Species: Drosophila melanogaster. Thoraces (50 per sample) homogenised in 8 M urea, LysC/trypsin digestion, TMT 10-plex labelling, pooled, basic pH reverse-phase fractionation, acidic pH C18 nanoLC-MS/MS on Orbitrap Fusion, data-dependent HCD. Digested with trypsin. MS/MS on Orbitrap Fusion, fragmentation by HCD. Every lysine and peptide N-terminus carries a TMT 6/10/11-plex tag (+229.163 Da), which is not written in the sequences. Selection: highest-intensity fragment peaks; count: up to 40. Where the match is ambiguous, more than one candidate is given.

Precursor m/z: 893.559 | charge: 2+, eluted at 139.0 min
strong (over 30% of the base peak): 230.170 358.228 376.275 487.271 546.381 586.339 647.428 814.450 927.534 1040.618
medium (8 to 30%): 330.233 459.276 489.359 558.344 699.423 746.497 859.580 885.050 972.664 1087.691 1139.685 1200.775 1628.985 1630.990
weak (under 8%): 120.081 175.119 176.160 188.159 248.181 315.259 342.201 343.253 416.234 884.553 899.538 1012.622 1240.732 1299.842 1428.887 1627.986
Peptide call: QEVLDLLVTGLK (very strong)
Elemental formula: C76[13C]8H146N16[15N]2O23 | Calculated monoisotopic mass: 1785.1017 Da | Matched intensity: 93% | Cleavages seen: 11 of 11 | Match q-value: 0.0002 | Neutral mass: 1785.103 Da
Fragment matches:
m/z 230.170: tag ion
m/z 330.233: a1
m/z 342.201: int EVL
m/z 358.228: b1
m/z 376.275: y1
m/z 459.276: a2
m/z 487.271: b2
m/z 489.359: y2
m/z 546.381: y3
m/z 558.344: a3
m/z 586.339: b3
m/z 647.428: y4
m/z 699.423: b4
m/z 746.497: y5
m/z 814.450: b5
m/z 859.580: y6
m/z 884.553: prec-H2O²⁺
m/z 885.050: prec-NH3²⁺
m/z 899.538: a6
m/z 927.534: b6
m/z 972.664: y7
m/z 1012.622: a7
m/z 1040.618: b7
m/z 1087.691: y8
m/z 1139.685: b8
m/z 1200.775: y9
m/z 1240.732: b9
m/z 1299.842: y10
m/z 1428.887: y11